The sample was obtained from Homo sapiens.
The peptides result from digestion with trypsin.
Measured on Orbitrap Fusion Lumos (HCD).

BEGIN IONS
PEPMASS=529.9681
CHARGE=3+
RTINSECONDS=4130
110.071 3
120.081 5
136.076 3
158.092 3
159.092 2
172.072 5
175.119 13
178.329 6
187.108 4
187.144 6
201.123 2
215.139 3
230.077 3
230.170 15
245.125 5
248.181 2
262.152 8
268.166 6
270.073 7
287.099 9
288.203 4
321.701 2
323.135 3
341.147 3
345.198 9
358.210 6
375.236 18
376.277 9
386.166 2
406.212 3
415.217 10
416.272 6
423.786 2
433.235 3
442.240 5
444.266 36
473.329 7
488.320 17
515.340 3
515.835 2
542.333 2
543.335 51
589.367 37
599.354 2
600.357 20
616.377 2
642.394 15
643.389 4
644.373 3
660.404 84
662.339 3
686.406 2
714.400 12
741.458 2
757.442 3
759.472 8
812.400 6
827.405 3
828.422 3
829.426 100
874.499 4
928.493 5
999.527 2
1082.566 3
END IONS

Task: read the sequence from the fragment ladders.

The precursor at m/z 529.9681 with charge 3+ has a neutral mass of 1586.882 Da.

Start at 19.018 (water plus a proton) and follow the y series from the C-terminus:
y1 175.119: +156.101 = R
y2 262.152: +87.033 = S
y3 375.236: +113.084 = L/I
y4 488.320: +113.084 = L/I
y5 589.367: +101.047 = T
y6 660.404: +71.037 = A
y7 759.472: +99.068 = V
y8 874.499: +115.027 = D
Subtracting the last y ion from MH+: 713.39 = a gap, not read here

Beginning at a proton (1.007), read the b ions from the N-terminus:
b1 345.198: +344.191 = D with the terminal +229.16
b2 444.266: +99.068 = V
b3 543.335: +99.069 = V
b4 600.357: +57.022 = G
b5 714.400: +114.043 = N
b6 829.426: +115.026 = D
b7 928.493: +99.067 = V
b8 999.527: +71.034 = A

So the match is [+229.1629]-DVVGNDVATILSR, and its mass works out to 1586.883 Da. The steps do not tell L from I, so the letters chosen there are not shown by the ladders.

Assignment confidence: 99%
Peak annotations: y_1-NH3 = 158.092; internal GN = 172.072; y_1 = 175.119; internal TI-CO = 187.144; internal LS = 201.123; internal TI = 215.139; internal ND = 230.077; intact tag = 230.170; y_2-NH3 = 245.125; y_2 = 262.152; internal GND = 287.099; y_6-H2O 2+ = 321.701; b_1 = 345.198; y_3-NH3 = 358.210; y_3 = 375.236; internal VGND = 386.166; a_2 = 416.272; b_2 = 444.266; y_4 = 488.320; a_3 = 515.340; b_3 = 543.335; y_5 = 589.367; b_4 = 600.357; y_6-H2O = 642.394; y_6 = 660.404; a_5 = 686.406; b_5 = 714.400; y_7-H2O = 741.458; y_7 = 759.472; b_6-NH3 = 812.400; b_6 = 829.426; y_8 = 874.499; b_7 = 928.493; b_8 = 999.527; b_9-H2O = 1082.566